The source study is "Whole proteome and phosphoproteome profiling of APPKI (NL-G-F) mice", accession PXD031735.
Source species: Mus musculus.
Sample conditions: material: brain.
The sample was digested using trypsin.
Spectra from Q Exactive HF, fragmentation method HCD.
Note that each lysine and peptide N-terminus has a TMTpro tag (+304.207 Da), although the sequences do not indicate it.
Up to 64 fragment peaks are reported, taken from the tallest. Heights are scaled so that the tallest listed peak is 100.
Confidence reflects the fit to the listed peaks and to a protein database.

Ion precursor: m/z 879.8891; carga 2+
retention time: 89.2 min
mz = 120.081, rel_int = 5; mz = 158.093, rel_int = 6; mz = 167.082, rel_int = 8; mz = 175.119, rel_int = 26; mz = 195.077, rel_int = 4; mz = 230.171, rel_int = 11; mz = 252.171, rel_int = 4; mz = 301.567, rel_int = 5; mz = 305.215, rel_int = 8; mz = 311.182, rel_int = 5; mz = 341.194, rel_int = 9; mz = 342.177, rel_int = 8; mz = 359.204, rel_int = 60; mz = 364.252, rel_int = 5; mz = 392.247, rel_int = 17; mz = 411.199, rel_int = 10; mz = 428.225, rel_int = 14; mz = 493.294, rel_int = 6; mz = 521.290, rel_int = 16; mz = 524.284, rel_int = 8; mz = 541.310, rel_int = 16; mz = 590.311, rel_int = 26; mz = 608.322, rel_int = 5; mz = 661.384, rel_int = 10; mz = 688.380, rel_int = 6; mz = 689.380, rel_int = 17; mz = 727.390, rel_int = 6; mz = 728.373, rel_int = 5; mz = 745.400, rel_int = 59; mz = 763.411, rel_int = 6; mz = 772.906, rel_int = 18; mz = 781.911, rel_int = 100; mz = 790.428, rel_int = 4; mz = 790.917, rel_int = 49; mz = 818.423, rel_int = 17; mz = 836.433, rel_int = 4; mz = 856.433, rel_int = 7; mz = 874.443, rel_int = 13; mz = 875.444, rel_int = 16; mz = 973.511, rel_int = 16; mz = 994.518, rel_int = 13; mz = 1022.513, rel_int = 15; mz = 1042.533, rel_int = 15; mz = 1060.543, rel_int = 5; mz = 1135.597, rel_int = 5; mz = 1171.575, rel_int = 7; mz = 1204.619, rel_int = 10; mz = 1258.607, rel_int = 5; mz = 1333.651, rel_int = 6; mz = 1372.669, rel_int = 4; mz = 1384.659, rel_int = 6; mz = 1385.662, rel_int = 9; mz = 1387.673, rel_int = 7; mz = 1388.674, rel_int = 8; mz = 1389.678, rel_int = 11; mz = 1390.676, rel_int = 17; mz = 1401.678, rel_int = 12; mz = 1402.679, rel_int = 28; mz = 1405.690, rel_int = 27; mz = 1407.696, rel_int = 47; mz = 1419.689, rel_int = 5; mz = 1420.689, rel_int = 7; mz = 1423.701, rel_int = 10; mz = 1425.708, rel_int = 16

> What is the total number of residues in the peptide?
12 residues.

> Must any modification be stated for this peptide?
Yes (phosphorylation on S3 and phosphorylation on S9).

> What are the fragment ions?
175.119	y(1)
359.204	y(3)
392.247	b(1)
521.290	b(2)
158.093	y(1)-NH3
341.194	y(3)-H2O
342.177	y(3)-NH3
428.225	y(4)-H3PO4
541.310	y(5)-H3PO4
688.380	y(6)-H3PO4
745.400	y(7)-H3PO4
874.443	y(8)-H3PO4
973.511	y(9)-H3PO4
590.311	b(3)-H3PO4
689.380	b(4)-H3PO4
818.423	b(5)-H3PO4
875.444	b(6)-H3PO4
1022.513	b(7)-H3PO4
1135.597	b(8)-H3PO4
364.252	a(1)
493.294	a(2)
120.081	Imm-F
305.215	cleaved tag

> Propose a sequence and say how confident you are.
1) SES(ph)VEGFLS(ph)PSR | firm